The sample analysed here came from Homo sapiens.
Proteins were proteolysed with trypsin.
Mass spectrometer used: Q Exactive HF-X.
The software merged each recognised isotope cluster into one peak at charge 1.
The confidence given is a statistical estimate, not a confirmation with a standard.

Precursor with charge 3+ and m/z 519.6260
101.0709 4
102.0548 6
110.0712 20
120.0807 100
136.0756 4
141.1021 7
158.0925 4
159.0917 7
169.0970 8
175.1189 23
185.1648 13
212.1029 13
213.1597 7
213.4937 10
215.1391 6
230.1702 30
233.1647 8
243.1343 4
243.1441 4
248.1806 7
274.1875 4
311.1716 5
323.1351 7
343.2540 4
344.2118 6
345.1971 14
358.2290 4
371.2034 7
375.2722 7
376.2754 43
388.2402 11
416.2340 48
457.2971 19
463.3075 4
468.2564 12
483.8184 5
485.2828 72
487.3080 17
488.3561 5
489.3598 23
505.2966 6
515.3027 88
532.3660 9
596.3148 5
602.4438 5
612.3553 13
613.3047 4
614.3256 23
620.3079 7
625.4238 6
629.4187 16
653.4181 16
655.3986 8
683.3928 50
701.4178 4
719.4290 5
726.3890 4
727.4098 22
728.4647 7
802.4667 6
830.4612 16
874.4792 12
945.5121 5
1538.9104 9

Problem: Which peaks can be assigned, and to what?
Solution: 102.0548: imm E | 120.0807: imm F | 141.1021: internal-PA-CO | 158.0925: y1-NH3 | 169.0970: internal-PA | 175.1189: y1 | 212.1029: internal-PN | 215.1391: internal-IE-CO | 230.1702: cleaved tag | 243.1343: internal-IE | 243.1441: y4++ | 274.1875: y2 | 311.1716: internal-PNV | 345.1971: b1 | 371.2034: y3-NH3 | 388.2402: a2 | 416.2340: b2 | 468.2564: y4-NH3 | 485.2828: y4 | 487.3080: a3 | 515.3027: b3 | 596.3148: y5-H2O | 612.3553: b4 | 614.3256: y5 | 655.3986: a5 | 683.3928: b5 | 727.4098: y6 | 802.4667: a6 | 830.4612: b6 | 874.4792: y7 | 945.5121: y8

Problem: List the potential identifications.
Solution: (tmt)-DAVPAFIEPNVR
ID confidence: 0.99